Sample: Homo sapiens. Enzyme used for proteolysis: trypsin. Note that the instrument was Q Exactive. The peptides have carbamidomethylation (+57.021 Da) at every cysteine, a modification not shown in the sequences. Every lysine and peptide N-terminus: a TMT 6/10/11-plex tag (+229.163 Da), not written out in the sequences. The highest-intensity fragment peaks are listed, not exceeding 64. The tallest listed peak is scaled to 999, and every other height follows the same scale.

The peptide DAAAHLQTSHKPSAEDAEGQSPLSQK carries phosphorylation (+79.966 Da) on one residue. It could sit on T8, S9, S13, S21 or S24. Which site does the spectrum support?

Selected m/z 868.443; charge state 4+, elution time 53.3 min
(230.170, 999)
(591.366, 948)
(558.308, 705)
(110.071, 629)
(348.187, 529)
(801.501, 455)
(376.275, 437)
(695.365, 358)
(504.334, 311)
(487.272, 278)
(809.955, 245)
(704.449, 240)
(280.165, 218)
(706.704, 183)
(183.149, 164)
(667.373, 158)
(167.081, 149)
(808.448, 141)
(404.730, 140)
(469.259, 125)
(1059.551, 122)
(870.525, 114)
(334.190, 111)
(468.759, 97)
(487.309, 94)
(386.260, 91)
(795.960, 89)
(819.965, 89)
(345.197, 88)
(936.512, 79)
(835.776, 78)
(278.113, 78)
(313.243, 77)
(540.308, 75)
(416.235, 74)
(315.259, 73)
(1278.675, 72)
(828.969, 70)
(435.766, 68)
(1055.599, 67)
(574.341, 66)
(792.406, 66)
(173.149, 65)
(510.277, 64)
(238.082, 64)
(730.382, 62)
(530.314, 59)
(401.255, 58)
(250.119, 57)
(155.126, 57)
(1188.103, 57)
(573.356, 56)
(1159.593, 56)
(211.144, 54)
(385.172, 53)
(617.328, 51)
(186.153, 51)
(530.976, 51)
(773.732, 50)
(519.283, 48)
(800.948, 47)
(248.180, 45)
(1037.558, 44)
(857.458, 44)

S21 carries the modification: DAAAHLQTSHKPSAEDAEGQS[Phospho]PLSQK. Putting the modification on S21 matches y3 at 591.366, y4 at 704.449 and y5 at 801.501; putting it on S24 does not. The signal assigned to b16³⁺ at 706.704, b19³⁺ at 792.406 and b16²⁺ at 1059.551 is compatible with S21 and not with S13. With the modification on S21 there is a fit to b16³⁺ at 706.704, b11²⁺ at 809.955 and b16²⁺ at 1059.551; with it on S9 there is not.

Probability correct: 99%
Peaks accounted for:
376.275 → y1 +K
504.334 → y2 +Q
591.366 → y3 +S
704.449 → y4 +L
801.501 → y5 +P
401.255 → y5²⁺
345.197 → b1 +D
416.235 → b2 +A
487.272 → b3 +A
558.308 → b4 +A
695.365 → b5 +H
348.187 → b5²⁺
808.448 → b6 +L
404.730 → b6²⁺
936.512 → b7 +Q
468.759 → b7²⁺
1037.558 → b8 +T
519.283 → b8²⁺
809.955 → b11²⁺ +SHK
540.308 → b11³⁺
1059.551 → b16²⁺
706.704 → b16³⁺
730.382 → b17³⁺ +A
1159.593 → b18²⁺ +E
1188.103 → b19²⁺ +G
792.406 → b19³⁺
487.309 → y2-NH3
573.356 → y3-H2O
574.341 → y3-NH3
870.525 → y6-H3PO4
435.766 → y6-H3PO4²⁺
1055.599 → y8-H3PO4
469.259 → b3-H2O
510.277 → b8-H2O²⁺
800.948 → b11-H2O²⁺
530.314 → a4
667.373 → a5
183.149 → int(PL-CO)
211.144 → int(PL)
385.172 → int(PSAE)
110.071 → immonium H
230.170 → tag ion